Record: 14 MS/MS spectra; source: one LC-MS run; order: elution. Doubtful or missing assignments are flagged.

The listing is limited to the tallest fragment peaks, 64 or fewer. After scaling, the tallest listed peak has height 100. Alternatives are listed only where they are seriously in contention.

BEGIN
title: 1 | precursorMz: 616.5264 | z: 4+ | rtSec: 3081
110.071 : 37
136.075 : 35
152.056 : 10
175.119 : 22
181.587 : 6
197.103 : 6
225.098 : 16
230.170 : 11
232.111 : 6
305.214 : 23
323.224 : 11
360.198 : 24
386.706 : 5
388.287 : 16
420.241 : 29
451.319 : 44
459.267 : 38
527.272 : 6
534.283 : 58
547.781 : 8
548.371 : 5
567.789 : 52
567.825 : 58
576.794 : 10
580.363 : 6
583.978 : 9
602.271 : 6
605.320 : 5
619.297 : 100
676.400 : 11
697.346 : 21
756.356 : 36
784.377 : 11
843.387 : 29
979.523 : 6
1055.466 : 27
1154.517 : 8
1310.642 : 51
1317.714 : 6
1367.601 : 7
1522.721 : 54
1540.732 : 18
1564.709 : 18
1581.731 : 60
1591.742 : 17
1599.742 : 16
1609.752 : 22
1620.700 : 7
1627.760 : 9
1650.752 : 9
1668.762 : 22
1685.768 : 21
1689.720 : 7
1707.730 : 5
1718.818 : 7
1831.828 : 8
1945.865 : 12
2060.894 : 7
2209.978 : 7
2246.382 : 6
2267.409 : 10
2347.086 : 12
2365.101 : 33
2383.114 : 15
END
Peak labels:
ion	m/z
y1 +R	175.12
y3 +AN	360.20
y4 +V	459.27
y5 +C(cam)	619.30
y6 +H	756.36
y7 +S	843.39
y9 +PD	1055.47
y14	1599.74
b1 +(tmtpro)-N(deam)	420.24
b2 +N	534.28
b11	1620.70
b12 +S	1707.73
y5-NH3	602.27
y14-H2O	1581.73
y15-H2O	1668.76
b12-H2O	1689.72
SH-CO internal	197.10
SH internal	225.10
imm. H	110.07
imm. Y	136.08
tag ion	305.21
Top hit: (tmtpro)-N(deam)NY(ph)SPGRFSPDSHC(cam)VANR (90%)
Precursor mass error: +0.2 ppm
Bonds covered: 10 of 17
Species: Mus musculus

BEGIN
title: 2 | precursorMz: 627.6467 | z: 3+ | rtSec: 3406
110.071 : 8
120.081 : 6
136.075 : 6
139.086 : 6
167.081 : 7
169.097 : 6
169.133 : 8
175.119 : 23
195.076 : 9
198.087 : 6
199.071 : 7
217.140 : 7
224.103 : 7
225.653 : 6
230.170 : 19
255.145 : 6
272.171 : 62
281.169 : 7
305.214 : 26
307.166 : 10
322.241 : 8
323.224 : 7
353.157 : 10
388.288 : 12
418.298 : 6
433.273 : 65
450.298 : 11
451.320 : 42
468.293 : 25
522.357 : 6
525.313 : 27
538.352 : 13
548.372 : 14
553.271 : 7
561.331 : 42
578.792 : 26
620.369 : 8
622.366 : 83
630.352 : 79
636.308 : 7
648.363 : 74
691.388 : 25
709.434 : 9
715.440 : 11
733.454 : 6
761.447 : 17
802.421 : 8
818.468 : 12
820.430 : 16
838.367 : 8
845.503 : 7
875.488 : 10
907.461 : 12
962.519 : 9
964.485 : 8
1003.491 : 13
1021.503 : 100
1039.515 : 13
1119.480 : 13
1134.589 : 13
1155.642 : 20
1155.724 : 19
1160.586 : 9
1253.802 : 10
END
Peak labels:
ion	m/z
y1 +R	175.12
y2 +P	272.17
y4 +PV	468.29
y5 +G	525.31
y6 +P	622.37
y11	1119.48
b1 +(tmtpro)-Q	433.27
b2 +Q	561.33
b3 +S	648.36
b4 +L	761.45
b5 +G	818.47
b6 +G	875.49
b7 +S	962.52
y2-NH3	255.15
y7-H3PO4	691.39
y8-H3PO4	820.43
y9-H3PO4	907.46
y10-H3PO4	964.49
y11-H3PO4	1021.50
y12-H3PO4	1134.59
b3-H2O	630.35
b9-H3PO4	1160.59
a3	620.37
a4	733.45
tag ion	305.21
Top hit: (tmtpro)-QQSLGGSES(ph)PGPVPR with an M+1 precursor (99%)
Bonds covered: 12 of 14
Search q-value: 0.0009
Species: Mus musculus

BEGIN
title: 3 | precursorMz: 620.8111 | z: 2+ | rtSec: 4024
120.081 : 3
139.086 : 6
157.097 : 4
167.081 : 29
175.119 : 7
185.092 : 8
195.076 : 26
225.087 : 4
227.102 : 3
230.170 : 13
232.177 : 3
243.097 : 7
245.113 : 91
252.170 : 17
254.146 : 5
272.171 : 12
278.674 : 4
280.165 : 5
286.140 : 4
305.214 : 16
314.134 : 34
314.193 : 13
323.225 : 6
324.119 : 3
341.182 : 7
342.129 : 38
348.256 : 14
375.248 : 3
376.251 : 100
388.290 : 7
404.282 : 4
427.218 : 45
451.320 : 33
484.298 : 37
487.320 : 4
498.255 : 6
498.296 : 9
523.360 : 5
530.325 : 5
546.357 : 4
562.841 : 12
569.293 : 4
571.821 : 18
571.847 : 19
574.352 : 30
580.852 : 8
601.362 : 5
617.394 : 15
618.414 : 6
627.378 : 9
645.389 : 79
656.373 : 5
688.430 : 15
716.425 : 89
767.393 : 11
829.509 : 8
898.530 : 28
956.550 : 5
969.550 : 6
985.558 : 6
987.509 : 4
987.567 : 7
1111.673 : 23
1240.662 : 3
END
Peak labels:
ion	m/z
y2 +PE	245.11
b1 +(tmtpro)-A	376.25
b3 +PT	574.35
b4 +A	645.39
b5 +A	716.43
b6 +L	829.51
y2-H2O	227.10
y3-H3PO4	314.13
y4-H3PO4	427.22
y5-H3PO4	498.26
y6-H3PO4	569.29
y8-H3PO4	767.39
b4-H2O	627.38
b7-H3PO4	898.53
a1	348.26
a3	546.36
a4	617.39
a5	688.43
precursor-H3PO4²⁺	571.82
PTAA internal	341.18
tag ion	305.21
Top hit: (tmtpro)-APTAALS(ph)PE (99%)
Precursor mass error: +0.3 ppm
Bonds covered: 6 of 8
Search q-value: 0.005

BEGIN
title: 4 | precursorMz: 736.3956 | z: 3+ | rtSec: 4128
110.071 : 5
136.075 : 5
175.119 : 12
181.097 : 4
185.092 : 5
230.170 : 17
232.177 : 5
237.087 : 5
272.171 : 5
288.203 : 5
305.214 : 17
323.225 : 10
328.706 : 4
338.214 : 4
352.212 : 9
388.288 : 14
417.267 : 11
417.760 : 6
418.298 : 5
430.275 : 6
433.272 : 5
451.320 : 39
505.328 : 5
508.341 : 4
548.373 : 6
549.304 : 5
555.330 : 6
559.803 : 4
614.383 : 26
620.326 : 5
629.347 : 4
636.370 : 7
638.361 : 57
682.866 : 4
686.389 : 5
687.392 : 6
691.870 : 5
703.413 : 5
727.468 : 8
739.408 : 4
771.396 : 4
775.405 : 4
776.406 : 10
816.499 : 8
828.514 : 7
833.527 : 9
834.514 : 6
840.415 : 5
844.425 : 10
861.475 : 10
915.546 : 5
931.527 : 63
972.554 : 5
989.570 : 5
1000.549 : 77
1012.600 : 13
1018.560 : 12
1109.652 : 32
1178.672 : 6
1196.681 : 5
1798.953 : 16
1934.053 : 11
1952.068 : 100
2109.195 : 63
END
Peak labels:
ion	m/z
y1 +K(tmtpro)	451.32
y2 +Y	614.38
y3 +I	727.47
y4 +T	828.51
y5 +S	915.55
y6 +P	1012.60
y7 +P	1109.65
y7²⁺	555.33
b1 +(tmtpro)-Q	433.27
b3 +NR	703.41
b3²⁺	352.21
b4 +L	816.50
b5 +N(deam)	931.53
y8-H3PO4	1178.67
b3-NH3	686.39
b6-H3PO4	1000.55
b7-H3PO4²⁺	549.30
b10-H3PO4²⁺	691.87
imm. Y	136.08
tag ion	305.21
Top hit: (tmtpro)-QNRLN(deam)S(ph)PPSTIYK(tmtpro) (90%)
Precursor mass error: +0.2 ppm
Bonds covered: 11 of 12
Species: Mus musculus

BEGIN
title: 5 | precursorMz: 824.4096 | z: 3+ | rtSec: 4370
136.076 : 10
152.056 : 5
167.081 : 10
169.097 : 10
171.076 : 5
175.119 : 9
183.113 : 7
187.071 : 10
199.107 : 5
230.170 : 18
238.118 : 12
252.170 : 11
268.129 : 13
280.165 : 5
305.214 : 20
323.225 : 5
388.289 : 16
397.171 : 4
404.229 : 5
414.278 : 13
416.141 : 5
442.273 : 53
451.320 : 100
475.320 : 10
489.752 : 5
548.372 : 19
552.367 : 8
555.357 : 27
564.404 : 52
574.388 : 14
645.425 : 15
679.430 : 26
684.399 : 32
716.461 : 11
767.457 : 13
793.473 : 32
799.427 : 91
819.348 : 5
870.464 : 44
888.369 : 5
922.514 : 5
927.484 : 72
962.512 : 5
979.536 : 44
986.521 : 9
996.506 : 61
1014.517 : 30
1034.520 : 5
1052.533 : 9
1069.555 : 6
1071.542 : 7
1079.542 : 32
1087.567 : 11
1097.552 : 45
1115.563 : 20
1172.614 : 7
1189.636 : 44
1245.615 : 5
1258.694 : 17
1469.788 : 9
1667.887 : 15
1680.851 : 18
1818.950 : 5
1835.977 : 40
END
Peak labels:
ion	m/z
y1 +K(tmtpro)	451.32
y2 +L	564.40
y3 +D	679.43
y4 +N	793.47
y5 +E	922.51
y6 +G	979.54
b1 +(tmtpro)-H	442.27
b2 +L	555.36
b3 +E	684.40
b4 +D	799.43
b5 +A	870.46
b6 +G	927.48
b7 +S	1014.52
b8 +T	1115.56
y6-NH3	962.51
y9-H3PO4	1258.69
b7-H2O	996.51
b8-H2O	1097.55
a1	414.28
a7	986.52
a8	1087.57
DA internal	187.07
TP internal	199.11
GEND internal	416.14
tag ion	305.21
Top hit: (tmtpro)-HLEDAGSTPS(ph)IGENDLK(tmtpro) (85%); alternatively something unlisted (15%)
Precursor mass error: -6.8 ppm
Bonds covered: 14 of 16
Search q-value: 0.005
Species: Mus musculus

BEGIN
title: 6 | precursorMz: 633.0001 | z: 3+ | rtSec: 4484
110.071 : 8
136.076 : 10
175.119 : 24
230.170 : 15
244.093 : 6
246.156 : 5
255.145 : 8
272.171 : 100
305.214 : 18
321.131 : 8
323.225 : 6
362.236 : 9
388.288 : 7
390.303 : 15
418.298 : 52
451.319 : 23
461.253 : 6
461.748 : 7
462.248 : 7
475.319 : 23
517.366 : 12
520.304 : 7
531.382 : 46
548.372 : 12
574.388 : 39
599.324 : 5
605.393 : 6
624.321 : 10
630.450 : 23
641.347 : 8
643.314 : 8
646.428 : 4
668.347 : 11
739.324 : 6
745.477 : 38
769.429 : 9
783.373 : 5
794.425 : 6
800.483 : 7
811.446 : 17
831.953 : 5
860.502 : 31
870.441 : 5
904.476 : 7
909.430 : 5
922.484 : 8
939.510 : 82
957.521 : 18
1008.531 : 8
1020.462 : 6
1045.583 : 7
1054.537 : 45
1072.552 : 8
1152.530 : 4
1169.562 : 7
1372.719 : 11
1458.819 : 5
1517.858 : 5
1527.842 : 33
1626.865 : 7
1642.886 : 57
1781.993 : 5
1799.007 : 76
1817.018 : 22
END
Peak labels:
ion	m/z
y1 +R	175.12
y2 +P	272.17
y6	739.32
y8 +GL	909.43
b1 +(tmtpro)-L	418.30
b2 +L	531.38
b3 +V	630.45
b4 +D	745.48
b5 +N(deam)	860.50
b7 +QG	1045.58
y2-NH3	255.15
y6-H3PO4	641.35
y8-H3PO4	811.45
y9-H3PO4	939.51
y9-NH3	1020.46
y10-H3PO4	1054.54
y11-H3PO4	1169.56
b12-H3PO4	1527.84
a1	390.30
N(deam)Q internal	244.09
tag ion	305.21
Top hit: (tmtpro)-LLVDN(deam)QGLS(ph)GRSPR (85%); alternatively something unlisted (15%)
Precursor mass error: -0.3 ppm
Bonds covered: 10 of 13
Species: Mus musculus

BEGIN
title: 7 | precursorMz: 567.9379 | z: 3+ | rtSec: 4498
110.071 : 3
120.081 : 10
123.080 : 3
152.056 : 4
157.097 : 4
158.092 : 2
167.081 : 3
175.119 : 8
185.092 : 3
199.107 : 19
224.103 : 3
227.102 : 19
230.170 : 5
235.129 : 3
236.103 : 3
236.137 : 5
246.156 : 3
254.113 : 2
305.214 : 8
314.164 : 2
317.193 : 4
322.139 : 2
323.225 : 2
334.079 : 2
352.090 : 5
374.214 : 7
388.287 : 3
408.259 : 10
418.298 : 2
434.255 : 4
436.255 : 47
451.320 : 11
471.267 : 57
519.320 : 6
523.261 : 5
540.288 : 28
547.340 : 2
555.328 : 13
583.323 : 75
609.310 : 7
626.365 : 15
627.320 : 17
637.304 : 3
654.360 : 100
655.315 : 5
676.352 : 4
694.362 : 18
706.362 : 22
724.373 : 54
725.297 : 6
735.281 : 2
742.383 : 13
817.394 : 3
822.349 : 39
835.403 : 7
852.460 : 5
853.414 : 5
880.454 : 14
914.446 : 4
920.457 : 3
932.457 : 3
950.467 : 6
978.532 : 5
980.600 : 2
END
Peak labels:
ion	m/z
y1 +R	175.12
y2 +A	246.16
y3 +A	317.19
y4 +G	374.21
y5 +P	471.27
y5²⁺	236.14
y7 +SS(ph)	725.30
y8 +P	822.35
b1 +(tmtpro)-M	436.26
b2 +F	583.32
b3 +A	654.36
b5 +PE	880.45
y1-NH3	158.09
y6-H3PO4	540.29
y7-H3PO4	627.32
y7-H3PO4²⁺	314.16
y8-H3PO4	724.37
y9-H3PO4	853.41
y10-H3PO4	950.47
a1	408.26
a2	555.33
a3	626.37
a5	852.46
PS-CO internal	157.10
PS-H2O internal	167.08
PS internal	185.09
PE-CO internal	199.11
PE internal	227.10
PSS(ph)-H2O internal	334.08
PSS(ph) internal	352.09
imm. F	120.08
tag ion	305.21
Top hit: (tmtpro)-MFAPEPSS(ph)PGAAR (98%)
Precursor mass error: +0.0 ppm
Bonds covered: 10 of 12
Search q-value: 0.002
Species: Mus musculus

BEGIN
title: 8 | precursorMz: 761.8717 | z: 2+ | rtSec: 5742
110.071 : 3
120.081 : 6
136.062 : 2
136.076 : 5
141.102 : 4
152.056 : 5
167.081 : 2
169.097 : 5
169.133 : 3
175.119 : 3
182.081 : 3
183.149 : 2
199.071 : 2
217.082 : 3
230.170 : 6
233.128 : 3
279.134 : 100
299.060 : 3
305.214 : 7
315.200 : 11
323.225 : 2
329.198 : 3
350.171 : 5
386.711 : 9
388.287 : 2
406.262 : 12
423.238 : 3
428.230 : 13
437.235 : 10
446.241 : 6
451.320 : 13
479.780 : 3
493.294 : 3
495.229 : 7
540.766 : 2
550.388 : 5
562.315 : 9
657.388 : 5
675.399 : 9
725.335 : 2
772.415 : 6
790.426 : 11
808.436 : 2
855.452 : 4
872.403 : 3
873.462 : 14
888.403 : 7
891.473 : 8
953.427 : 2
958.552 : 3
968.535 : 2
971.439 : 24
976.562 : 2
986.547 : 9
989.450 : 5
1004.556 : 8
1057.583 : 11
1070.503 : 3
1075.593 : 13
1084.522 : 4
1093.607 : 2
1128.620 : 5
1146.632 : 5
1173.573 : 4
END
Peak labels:
ion	m/z
y1 +Y	182.08
y2 +P	279.13
y3 +A	350.17
b1 +(tmtpro)-T	406.26
b2 +S	493.29
b5 +S(ph)LD	888.40
b6 +T	989.45
b8 +LA	1173.57
b3-H3PO4	562.32
b4-H3PO4	675.40
b5-H3PO4	790.43
b6-H3PO4	891.47
b6-H2O	971.44
b7-H3PO4	1004.56
b7-H2O	1084.52
b8-H3PO4	1075.59
b9-H3PO4	1146.63
AP-CO internal	141.10
AP internal	169.10
DT-H2O internal	199.07
DT internal	217.08
imm. Y	136.08
tag ion	305.21
Top hit: (tmtpro)-TSS(ph)LDTLAAPY (95%)
Precursor mass error: +0.0 ppm
Bonds covered: 7 of 10
Species: Mus musculus

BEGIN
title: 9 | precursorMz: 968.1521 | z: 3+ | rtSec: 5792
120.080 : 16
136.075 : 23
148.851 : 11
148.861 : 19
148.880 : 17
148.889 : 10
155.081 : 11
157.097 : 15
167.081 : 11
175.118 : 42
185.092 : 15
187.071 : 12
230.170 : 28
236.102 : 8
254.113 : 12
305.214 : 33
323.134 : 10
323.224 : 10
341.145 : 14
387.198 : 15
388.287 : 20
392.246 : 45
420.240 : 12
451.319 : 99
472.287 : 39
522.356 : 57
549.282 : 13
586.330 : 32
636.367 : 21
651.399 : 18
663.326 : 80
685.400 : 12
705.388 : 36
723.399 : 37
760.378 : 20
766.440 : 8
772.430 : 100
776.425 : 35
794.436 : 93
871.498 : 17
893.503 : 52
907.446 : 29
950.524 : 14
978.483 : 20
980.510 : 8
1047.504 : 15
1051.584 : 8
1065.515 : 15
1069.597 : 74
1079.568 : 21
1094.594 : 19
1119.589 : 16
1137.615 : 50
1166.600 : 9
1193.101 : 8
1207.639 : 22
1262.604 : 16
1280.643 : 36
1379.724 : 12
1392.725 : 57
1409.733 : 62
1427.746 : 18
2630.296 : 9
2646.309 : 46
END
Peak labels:
ion	m/z
y1 +R	175.12
y4 +PVT	472.29
y5 +N	586.33
y6 +V	685.40
y7 +S	772.43
y8 +V	871.50
y10 +PT	1069.60
b1 +(tmtpro)-S	392.25
b3 +PF	636.37
b4 +S	723.40
b5 +A	794.44
b6 +V	893.50
b7 +G	950.52
b8 +E	1079.57
b9 +S	1166.60
b10 +N	1280.64
y10-H2O	1051.58
y14-H3PO4	1409.73
b4-H2O	705.39
b5-H2O	776.43
a5	766.44
VG internal	157.10
PS-H2O internal	167.08
PS internal	185.09
GE internal	187.07
imm. F	120.08
tag ion	305.21
Top hit: (tmtpro)-SPFSAVGESNLPSSS(ph)PTVSVNPVTR with an M+2 precursor (75%); alternatively (tmtpro)-SPFSAVGESNLPSS(ph)SPTVSVNPVTR with an M+2 precursor (15%); alternatively (tmtpro)-SPFSAVGESNLPS(ph)SSPTVSVNPVTR with an M+2 precursor (10%)
The fragments leave the site open.
Species: Mus musculus

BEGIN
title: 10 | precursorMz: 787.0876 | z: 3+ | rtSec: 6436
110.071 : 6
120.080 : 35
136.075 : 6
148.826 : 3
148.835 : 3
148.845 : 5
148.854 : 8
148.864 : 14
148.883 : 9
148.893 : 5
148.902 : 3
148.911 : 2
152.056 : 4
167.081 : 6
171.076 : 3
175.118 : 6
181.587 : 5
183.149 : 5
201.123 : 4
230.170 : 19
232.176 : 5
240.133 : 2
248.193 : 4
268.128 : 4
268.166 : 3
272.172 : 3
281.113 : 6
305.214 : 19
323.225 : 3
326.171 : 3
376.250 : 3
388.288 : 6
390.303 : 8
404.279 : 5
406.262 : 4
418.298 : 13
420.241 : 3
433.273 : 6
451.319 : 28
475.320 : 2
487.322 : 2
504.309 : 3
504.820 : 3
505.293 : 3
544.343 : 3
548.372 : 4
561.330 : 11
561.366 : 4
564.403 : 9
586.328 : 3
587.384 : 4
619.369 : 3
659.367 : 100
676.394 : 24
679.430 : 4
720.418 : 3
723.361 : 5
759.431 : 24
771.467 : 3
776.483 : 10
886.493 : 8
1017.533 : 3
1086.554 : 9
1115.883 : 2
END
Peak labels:
ion	m/z
y1 +K(tmtpro)	451.32
y2 +I	564.40
y3 +D	679.43
y4 +P	776.48
b2 +(tmtpro)-GA	433.27
b3 +A	504.31
b4 +G	561.33
b6 +PL	771.47
b7 +D	886.49
b8 +M	1017.53
b9-H2O	1086.55
tag ion	305.21
Top hit: (tmtpro)-GAAGPLDMSLPST(ph)PDIK(tmtpro) with an M+1 precursor (55%); alternatively (tmtpro)-GAAGPLDMSLPS(ph)TPDIK(tmtpro) with an M+1 precursor (20%); alternatively (tmtpro)-GAAGPLDMS(ph)LPSTPDIK(tmtpro) with an M+1 precursor (15%)
The fragments leave the site open.

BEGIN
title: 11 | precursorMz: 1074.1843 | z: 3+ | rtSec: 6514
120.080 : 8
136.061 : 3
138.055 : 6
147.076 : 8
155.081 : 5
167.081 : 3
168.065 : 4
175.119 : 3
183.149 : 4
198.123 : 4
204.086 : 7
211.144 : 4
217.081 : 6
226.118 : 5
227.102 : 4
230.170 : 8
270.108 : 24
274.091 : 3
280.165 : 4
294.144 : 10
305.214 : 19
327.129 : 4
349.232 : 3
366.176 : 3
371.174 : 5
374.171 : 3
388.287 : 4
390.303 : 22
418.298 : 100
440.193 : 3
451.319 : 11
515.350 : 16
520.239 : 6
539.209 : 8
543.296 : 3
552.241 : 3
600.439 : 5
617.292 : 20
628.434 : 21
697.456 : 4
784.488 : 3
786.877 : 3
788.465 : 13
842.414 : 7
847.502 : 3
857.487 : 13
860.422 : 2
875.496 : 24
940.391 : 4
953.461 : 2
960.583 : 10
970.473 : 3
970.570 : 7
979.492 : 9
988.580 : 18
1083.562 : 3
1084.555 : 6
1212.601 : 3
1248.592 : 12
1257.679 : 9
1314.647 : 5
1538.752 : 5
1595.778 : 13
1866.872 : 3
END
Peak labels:
ion	m/z
y1 +Q	147.08
y2 +F	294.14
y4 +PE	520.24
y5 +P	617.29
y7 +RS(ph)	940.39
b1 +(tmtpro)-L	418.30
b2 +P	515.35
b3 +L	628.43
b4 +C(cam)	788.47
b5 +S	875.50
b6 +L	988.58
b9 +PGD	1257.68
y7-H3PO4	842.41
y8-H3PO4	970.47
y9-H3PO4	1083.56
y10-H3PO4	1212.60
y13-H3PO4	1538.75
y14-H3PO4	1595.78
b5-H2O	857.49
b6-H2O	970.57
a1	390.30
a3	600.44
a5	847.50
a6	960.58
PG internal	155.08
PL-CO internal	183.15
PQ-CO internal	198.12
PL internal	211.14
PQ internal	226.12
PE internal	227.10
PGD internal	270.11
GDPG internal	327.13
PLC(cam) internal	371.17
PEF internal	374.17
PGDPGD internal	539.21
PGDGPQ internal	552.24
imm. F	120.08
tag ion	305.21
Top hit: (tmtpro)-LPLC(cam)SLPGDPGDGPQTELQRS(ph)PPEFQ with an M+1 precursor (99%)
Bonds covered: 12 of 25
Species: Mus musculus

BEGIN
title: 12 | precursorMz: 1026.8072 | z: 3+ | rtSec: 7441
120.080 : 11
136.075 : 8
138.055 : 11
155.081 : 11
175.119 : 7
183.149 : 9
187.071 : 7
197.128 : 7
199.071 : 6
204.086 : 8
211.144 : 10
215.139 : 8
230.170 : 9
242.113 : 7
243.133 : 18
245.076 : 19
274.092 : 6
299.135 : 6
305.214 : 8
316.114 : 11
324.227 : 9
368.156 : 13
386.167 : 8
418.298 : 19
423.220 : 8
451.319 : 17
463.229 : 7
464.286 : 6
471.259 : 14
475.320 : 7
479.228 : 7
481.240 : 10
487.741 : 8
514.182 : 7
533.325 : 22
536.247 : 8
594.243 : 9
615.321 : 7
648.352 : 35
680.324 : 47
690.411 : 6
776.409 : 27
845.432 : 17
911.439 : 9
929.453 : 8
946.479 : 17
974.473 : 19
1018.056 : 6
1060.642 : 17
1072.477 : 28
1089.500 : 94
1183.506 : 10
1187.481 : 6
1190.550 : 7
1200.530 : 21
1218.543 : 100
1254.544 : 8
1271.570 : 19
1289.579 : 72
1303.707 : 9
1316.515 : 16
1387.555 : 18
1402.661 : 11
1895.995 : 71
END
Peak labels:
ion	m/z
y7	680.32
b1 +(tmtpro)-L	418.30
b2 +D	533.33
b3 +D	648.35
b4 +Q	776.41
b7 +S(ph)ED	1187.48
b8 +E	1316.52
b9 +A	1387.56
b5-H3PO4	845.43
b6-H3PO4	974.47
b7-H3PO4	1089.50
b8-H3PO4	1218.54
b9-H3PO4	1289.58
b10-H3PO4	1402.66
GP internal	155.08
PL-CO internal	183.15
EG internal	187.07
PL internal	211.14
LE-CO internal	215.14
PGS internal	242.11
LE internal	243.13
ED internal	245.08
PGSG internal	299.14
DEA internal	316.11
PLI internal	324.23
PGSGS internal	386.17
PLIM(ox) internal	471.26
imm. Y	136.08
tag ion	305.21
Top hit: (tmtpro)-LDDQS(ph)EDEALELEGPLIM(ox)PGSGSIY (85%); alternatively something unlisted (15%)
Precursor mass error: -0.1 ppm
Bonds covered: 8 of 24
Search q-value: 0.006
Species: Mus musculus

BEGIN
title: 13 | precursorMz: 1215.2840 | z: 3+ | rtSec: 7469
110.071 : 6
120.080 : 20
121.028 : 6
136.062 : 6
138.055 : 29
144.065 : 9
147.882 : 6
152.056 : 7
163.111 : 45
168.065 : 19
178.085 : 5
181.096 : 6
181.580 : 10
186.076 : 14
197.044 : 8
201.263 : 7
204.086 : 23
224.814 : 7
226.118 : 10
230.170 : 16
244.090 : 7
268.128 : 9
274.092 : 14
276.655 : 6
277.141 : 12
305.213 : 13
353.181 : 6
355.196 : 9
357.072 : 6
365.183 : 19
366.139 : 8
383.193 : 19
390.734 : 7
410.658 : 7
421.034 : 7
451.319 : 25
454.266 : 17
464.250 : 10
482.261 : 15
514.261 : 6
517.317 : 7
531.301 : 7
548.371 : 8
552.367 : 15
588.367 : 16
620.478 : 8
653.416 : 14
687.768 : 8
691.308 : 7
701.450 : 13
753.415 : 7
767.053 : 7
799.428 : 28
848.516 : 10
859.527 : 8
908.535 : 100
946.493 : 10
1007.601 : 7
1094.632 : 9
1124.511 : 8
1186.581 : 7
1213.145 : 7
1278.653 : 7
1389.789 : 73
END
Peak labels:
ion	m/z
y1 +K(tmtpro)	451.32
y2 +T	552.37
y3 +T	653.42
y6 +PSA	908.54
y7 +V	1007.60
y8 +S	1094.63
y11 +PPT	1389.79
b4	799.43
b5 +F	946.49
b3-H3PO4	588.37
b4-H3PO4	701.45
b5-H3PO4	848.52
b9-H3PO4	1278.65
VPSA internal	355.20
PPTS internal	383.19
PPTSV internal	482.26
imm. F	120.08
tag ion	305.21
Top hit: (tmtpro)-TS(ph)LLFEDDAESGSSLFGLPPTSVPSATTK(tmtpro) with an M+1 precursor (70%); alternatively (tmtpro)-T(ph)SLLFEDDAESGSSLFGLPPTSVPSATTK(tmtpro) with an M+1 precursor (20%)
The fragments leave the site open.
Species: Mus musculus

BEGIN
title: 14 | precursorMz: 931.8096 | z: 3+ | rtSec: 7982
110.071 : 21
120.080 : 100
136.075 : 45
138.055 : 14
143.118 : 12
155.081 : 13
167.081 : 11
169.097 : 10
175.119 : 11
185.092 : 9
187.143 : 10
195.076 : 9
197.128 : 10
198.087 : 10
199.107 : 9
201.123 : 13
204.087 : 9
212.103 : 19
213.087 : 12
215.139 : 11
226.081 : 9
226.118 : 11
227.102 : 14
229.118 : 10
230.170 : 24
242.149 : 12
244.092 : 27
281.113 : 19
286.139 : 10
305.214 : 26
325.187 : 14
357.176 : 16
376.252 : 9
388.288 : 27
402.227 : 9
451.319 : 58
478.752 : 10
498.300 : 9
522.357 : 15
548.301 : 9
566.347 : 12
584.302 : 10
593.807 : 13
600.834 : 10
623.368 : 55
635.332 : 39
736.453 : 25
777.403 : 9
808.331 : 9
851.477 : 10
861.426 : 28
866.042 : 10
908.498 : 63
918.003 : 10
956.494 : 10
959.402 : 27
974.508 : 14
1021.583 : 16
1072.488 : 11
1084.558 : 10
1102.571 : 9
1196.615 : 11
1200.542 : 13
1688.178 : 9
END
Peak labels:
ion	m/z
y1 +K(tmtpro)	451.32
y2 +D	566.35
y3 +G	623.37
y4 +L	736.45
y5 +D	851.48
y6 +G	908.50
y7 +L	1021.58
b6	959.40
b7 +L	1072.49
b8 +Q	1200.54
b3-H3PO4	548.30
b4-H3PO4	635.33
b6-H3PO4	861.43
b7-H3PO4	974.51
b8-H3PO4	1102.57
LGD internal	286.14
tag ion	305.21
Top hit: (tmtpro)-S(ph)SSSPELQTLQ(deam)DILGDLGDK(tmtpro) with an M+1 precursor (35%); alternatively (tmtpro)-SSSS(ph)PELQTLQDILGDLGDK(tmtpro) with an M+2 precursor (35%); alternatively (tmtpro)-SSS(ph)SPELQTLQDILGDLGDK(tmtpro) with an M+2 precursor (10%); alternatively (tmtpro)-SS(ph)SSPELQTLQDILGDLGDK(tmtpro) with an M+2 precursor (5%); alternatively something unlisted (15%)
Species: Mus musculus

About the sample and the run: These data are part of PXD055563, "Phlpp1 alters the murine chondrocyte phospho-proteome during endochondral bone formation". Biological source: Mus musculus. Recorded for this sample: material: chondrocytes; extract: phosphopeptide enriched (Fe-NTA); fraction: 12. Protease used: trypsin. Data acquired on Orbitrap Fusion Lumos.